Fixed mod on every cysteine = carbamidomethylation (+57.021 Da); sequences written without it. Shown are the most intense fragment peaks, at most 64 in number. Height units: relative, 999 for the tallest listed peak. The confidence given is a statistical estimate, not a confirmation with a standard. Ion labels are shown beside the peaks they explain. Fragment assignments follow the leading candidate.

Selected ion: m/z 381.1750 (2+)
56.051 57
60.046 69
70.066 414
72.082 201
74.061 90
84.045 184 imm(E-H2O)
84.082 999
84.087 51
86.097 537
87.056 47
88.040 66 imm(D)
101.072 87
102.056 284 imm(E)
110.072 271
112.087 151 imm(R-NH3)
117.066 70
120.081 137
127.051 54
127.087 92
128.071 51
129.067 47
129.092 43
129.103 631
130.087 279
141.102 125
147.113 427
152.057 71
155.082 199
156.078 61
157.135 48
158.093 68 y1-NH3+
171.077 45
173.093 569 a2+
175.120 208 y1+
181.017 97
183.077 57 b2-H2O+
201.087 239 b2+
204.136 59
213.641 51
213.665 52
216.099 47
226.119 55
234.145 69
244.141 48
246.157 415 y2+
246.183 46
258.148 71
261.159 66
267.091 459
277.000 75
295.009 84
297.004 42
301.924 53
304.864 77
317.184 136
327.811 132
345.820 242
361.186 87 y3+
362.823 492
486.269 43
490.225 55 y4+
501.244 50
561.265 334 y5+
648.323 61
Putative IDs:
* AEAEDAR, probability 0.95
PTMs: none
Theoretical neutral mass: 760.3351 Da
Error: +0.4 ppm
Matched intensity: 26%
Bonds covered: 5 of 6
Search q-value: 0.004
Measured neutral mass: 760.335 Da

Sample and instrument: The analysed material came from Homo sapiens. Recorded for this sample: time: 3 h; method: label-free. Digestion: trypsin. The technique used to fragment the peptides was HCD.